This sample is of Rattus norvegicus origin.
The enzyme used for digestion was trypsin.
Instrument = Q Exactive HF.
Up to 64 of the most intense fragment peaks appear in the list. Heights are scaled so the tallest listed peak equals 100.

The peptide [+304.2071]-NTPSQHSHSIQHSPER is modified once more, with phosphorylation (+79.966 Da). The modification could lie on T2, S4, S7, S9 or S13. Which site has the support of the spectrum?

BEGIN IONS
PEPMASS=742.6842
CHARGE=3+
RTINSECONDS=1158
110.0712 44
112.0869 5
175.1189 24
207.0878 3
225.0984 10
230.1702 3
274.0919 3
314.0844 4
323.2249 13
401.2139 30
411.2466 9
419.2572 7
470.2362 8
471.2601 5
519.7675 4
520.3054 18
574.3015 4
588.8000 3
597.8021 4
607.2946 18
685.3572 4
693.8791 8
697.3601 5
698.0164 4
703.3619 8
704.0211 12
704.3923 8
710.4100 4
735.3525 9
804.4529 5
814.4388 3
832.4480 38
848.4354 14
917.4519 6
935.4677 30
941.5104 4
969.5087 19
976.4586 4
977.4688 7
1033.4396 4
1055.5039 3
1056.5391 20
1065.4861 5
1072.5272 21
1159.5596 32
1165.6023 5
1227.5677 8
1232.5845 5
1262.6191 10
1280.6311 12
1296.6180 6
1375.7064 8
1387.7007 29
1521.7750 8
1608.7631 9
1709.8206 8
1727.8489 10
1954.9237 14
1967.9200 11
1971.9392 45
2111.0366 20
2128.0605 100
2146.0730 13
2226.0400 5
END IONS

The site is S13: [+304.2071]-NTPSQHSHSIQHS[+79.9663]PER. With the modification on S13 there is a fit to b10++ at 697.3601, b9 at 1280.6311 and b11 at 1521.7750; with it on S9 there is not. Agreement with b7 at 1056.5391, b9 at 1280.6311 and b11 at 1521.7750 is found for S13 but not for S7. What is seen for b5 at 832.4480, b6 at 969.5087 and b7 at 1056.5391 fits S13 and does not fit S4.

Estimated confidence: 0.99
Marked peaks: y1 +R at 175.1189 | y3 +PE at 401.2139 | y8 at 1033.4396 | b1 +[+304.2071]-N at 419.2572 | b2 +T at 520.3054 | b4 +PS at 704.3923 | b5 +Q at 832.4480 | b6 +H at 969.5087 | b7 +S at 1056.5391 | b9 +HS at 1280.6311 | b10++ +I at 697.3601 | b11 +Q at 1521.7750 | y4-H3PO4 at 470.2362 | y5-H3PO4 at 607.2946 | y6-H3PO4 at 735.3525 | y7-H3PO4 at 848.4354 | y8-H3PO4 at 935.4677 | y9-H3PO4 at 1072.5272 | y10-H3PO4 at 1159.5596 | y11-H3PO4 at 1296.6180 | y14-H3PO4 at 1608.7631 | y15-H3PO4 at 1709.8206 | b5-H2O at 814.4388 | b7-H2O++ at 519.7675 | b9-H2O at 1262.6191 | b10-H2O at 1375.7064 | b13-H3PO4 at 1727.8489 | b15-H3PO4++ at 977.4688 | a5 at 804.4529 | a6 at 941.5104 | parent at 2226.0400 | internal-HS-H2O at 207.0878 | internal-HS at 225.0984 | Imm-H at 110.0712 | Imm-R-NH3 at 112.0869